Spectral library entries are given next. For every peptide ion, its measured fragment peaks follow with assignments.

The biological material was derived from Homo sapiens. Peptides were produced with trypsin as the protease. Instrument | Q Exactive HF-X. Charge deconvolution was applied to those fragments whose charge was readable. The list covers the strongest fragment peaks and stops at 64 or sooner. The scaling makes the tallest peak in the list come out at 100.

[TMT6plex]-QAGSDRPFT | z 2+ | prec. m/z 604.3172
110.071 (2)
112.087 (6) (R-NH3 immonium)
115.087 (4)
158.092 (4)
173.149 (4)
175.119 (15)
175.156 (3)
188.159 (3)
212.103 (3)
213.173 (11)
217.133 (10)
230.170 (48) (tag ion)
245.128 (7)
255.109 (5)
263.139 (2)
267.134 (2) (y2)
330.234 (8) (a1)
346.176 (3) (y3-H2O)
358.228 (18) (b1)
364.186 (7) (y3)
376.275 (12)
405.209 (2)
429.265 (6) (b2)
462.740 (3) (b7-NH3 2+)
470.199 (2)
475.270 (3)
486.287 (5) (b3)
490.318 (3)
520.287 (13) (y4)
573.853 (5)
576.319 (7)
587.333 (6)
587.366 (4)
589.306 (3)
595.310 (7) (p-H2O 2+)
688.348 (13) (b5)
689.336 (3)
705.373 (8)
779.367 (3) (y7)
789.388 (4)
799.425 (5)
816.452 (8) (a6)
827.420 (17) (b6-NH3)
834.461 (3)
844.446 (24) (b6)
850.405 (10) (y8)
893.454 (2)
904.448 (2)
950.454 (3)
951.460 (3)
959.511 (3)
978.461 (3)
989.497 (2)
990.513 (3)
1033.480 (6)
1051.504 (54)
1060.573 (11) (a8)
1088.568 (5) (b8)
1106.578 (31)
1145.627 (18)
1148.578 (3)
1163.598 (4)
1190.604 (3)
1207.626 (100) (p)
ID confidence: 99%

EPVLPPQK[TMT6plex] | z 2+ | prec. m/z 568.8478
101.071 (5) (Q immonium)
102.055 (11) (a1)
104.053 (4)
110.071 (25)
112.087 (5)
120.081 (4)
133.043 (6)
136.076 (19)
157.133 (4)
158.093 (6)
169.134 (5)
173.150 (5)
175.119 (28)
175.156 (4)
181.061 (4)
181.097 (6)
188.160 (4)
197.129 (7)
199.108 (6) (a2)
209.092 (8) (b2-H2O)
210.088 (3)
212.103 (6)
213.309 (14)
213.318 (9)
226.119 (4)
227.103 (5) (b2)
230.170 (76) (tag ion)
248.181 (4)
267.109 (4)
280.166 (16)
286.151 (4)
292.684 (4)
308.160 (9) (b3-H2O)
313.244 (4)
317.202 (7)
326.171 (6) (b3)
341.182 (4)
376.276 (39) (y1)
430.287 (4)
430.766 (4)
433.297 (7)
473.330 (5)
477.325 (10)
480.301 (5)
480.801 (7)
487.308 (27) (y2-NH3)
504.335 (13) (y2)
529.835 (3)
547.356 (5)
548.280 (9)
558.347 (5)
590.355 (4)
601.387 (75) (y3)
617.328 (6)
618.349 (8)
626.271 (7)
630.334 (7)
687.388 (5)
698.440 (100) (y4)
803.503 (18)
931.598 (6)
1136.738 (13)
1187.704 (10)
1529.960 (5)
ID confidence: 99%

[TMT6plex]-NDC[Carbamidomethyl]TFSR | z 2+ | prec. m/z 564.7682
104.053 (2)
110.071 (3)
112.087 (5) (R-NH3 immonium)
115.086 (2)
116.016 (2)
116.070 (3)
120.081 (17) (F immonium)
133.043 (2) (C(cam) immonium)
136.076 (4)
158.092 (11) (y1-NH3)
171.076 (2)
175.119 (37) (y1)
175.156 (2)
186.153 (2)
188.160 (2)
213.932 (7)
230.170 (24) (tag ion)
245.124 (8) (y2-NH3)
247.197 (2)
262.151 (4) (y2)
264.634 (3)
273.120 (2)
292.104 (2)
315.158 (2)
316.218 (2) (a1)
330.234 (2)
344.213 (5) (b1)
358.228 (2)
376.276 (2)
387.255 (2)
389.120 (2)
392.192 (3) (y3-NH3)
402.220 (2)
409.219 (2) (y3)
459.240 (18) (b2)
473.327 (2)
476.267 (3)
528.261 (3)
542.754 (4)
546.309 (3)
555.764 (5) (p-H2O 2+)
556.254 (4) (p-NH3 2+)
591.274 (2) (a3)
611.298 (4)
619.269 (8) (b3)
670.297 (18) (y5)
676.291 (3)
692.323 (5) (a4)
702.306 (4) (b4-H2O)
709.371 (3)
720.317 (16) (b4)
772.330 (3)
785.323 (3) (y6)
839.392 (5) (a5)
867.386 (7) (b5)
899.366 (4)
928.380 (3)
954.401 (4)
955.382 (2)
956.389 (4)
971.424 (4)
972.409 (63)
1128.533 (100) (p)
1533.948 (5)
ID confidence: 99%